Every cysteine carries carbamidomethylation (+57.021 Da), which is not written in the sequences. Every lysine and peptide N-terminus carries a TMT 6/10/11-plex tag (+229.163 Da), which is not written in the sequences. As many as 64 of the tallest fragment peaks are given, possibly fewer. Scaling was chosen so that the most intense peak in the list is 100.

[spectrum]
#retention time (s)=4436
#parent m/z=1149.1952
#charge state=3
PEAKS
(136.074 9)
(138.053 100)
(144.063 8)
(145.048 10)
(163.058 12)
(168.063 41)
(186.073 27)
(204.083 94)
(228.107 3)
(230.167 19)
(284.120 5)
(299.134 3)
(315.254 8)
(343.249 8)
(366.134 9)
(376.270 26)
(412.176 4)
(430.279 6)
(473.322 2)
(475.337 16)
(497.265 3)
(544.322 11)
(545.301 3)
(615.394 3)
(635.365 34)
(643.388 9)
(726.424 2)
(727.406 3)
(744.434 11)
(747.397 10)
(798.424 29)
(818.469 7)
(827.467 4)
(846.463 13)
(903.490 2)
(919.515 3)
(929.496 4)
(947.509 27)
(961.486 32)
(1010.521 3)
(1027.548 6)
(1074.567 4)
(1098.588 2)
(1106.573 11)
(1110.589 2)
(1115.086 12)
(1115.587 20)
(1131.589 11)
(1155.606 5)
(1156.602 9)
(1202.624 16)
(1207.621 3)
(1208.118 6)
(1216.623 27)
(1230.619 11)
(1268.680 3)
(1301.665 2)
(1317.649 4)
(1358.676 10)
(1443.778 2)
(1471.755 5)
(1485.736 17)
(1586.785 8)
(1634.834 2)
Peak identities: Y immonium at 136.074, ox HexNAc fragment at 138.053, ox HexNAc fragment at 144.063, ox HexNAc-2H2O at 168.063, ox HexNAc-H2O at 186.073, ox HexNAc at 204.083, cleaved tag at 230.167, int PAD at 284.120, a1 at 315.254, b1 at 343.249, ox HexHexNAc at 366.134, y1 at 376.270, int PADAG at 412.176, b2 at 430.279, y2 at 475.337, b3 at 544.322, a4 at 615.394, y3 at 635.365, b4 at 643.388, b5-18 at 726.424, b5-17 at 727.406, b5 at 744.434, y4 at 798.424, y5 at 961.486, b8-17 at 1010.521, b8 at 1027.548, y6 at 1074.567, b9 at 1098.588, Y0^2 at 1115.086, Y0^2 13C at 1115.587, y7 at 1131.589, b10 at 1155.606, y8 at 1202.624, Y1^2 at 1216.623, b11 at 1268.680, y9 at 1317.649, y11 at 1485.736, y12 at 1586.785
Peptide matches:
  ISNVTPADAGIYYCVK, glycosylated (about 1216 Da of glycan, composition uncertain) - highly likely, 90%
Precursor neutral mass: 3444.564 Da

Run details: This sample is of Mus musculus origin. Recorded for this sample: run type: fraction series; material: striatum; mixed conditions: vehicle + L-dopa and sitagliptin + L-dopa; fraction: fraction 07. Proteins were digested with trypsin. MS instrument: Orbitrap Exploris 240 | fragmentation: HCD.